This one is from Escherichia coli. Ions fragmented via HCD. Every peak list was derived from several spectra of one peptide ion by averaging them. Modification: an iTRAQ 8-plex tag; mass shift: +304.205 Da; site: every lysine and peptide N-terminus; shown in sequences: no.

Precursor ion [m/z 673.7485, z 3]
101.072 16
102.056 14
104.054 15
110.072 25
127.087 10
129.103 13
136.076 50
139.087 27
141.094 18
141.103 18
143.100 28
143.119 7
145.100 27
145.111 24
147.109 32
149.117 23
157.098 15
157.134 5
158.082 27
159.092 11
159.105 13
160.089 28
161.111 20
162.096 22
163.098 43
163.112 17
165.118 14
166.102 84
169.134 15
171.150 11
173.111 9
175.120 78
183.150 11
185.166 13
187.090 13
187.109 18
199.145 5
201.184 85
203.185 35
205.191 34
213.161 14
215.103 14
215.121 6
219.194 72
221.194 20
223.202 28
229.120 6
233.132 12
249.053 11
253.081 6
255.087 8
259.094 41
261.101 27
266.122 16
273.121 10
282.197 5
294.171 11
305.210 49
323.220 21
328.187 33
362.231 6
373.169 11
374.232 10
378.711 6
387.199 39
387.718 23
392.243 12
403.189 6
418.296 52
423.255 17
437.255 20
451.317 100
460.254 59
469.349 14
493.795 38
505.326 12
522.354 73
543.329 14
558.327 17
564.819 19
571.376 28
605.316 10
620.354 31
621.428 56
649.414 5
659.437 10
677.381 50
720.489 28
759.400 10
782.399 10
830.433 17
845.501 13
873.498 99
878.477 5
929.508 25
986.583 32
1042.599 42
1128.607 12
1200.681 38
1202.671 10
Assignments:
  451.317 y1
  522.354 y2
  621.428 y3
  720.489 y4
  543.329 y13^3
  392.243 b1
  505.326 b2
  620.354 b3
  677.381 b4
  873.498 b6
  986.583 b7
  1200.681 b9
  845.501 a6
  328.187 internal LVD
  305.210 cleaved tag
Top hit: SIDGPVLVDVVVAK
Conf.: confident
Not ruled out: none close
Mods: only the fixed ones
Calculated monoisotopic mass: 2018.2237 Da
Matched intensity: 26%
Bonds covered: 11 of 13
Protein match: Pyruvate dehydrogenase [ubiquinone] (poxB, P07003)
Residues: 516-529
Protein's organism: Escherichia coli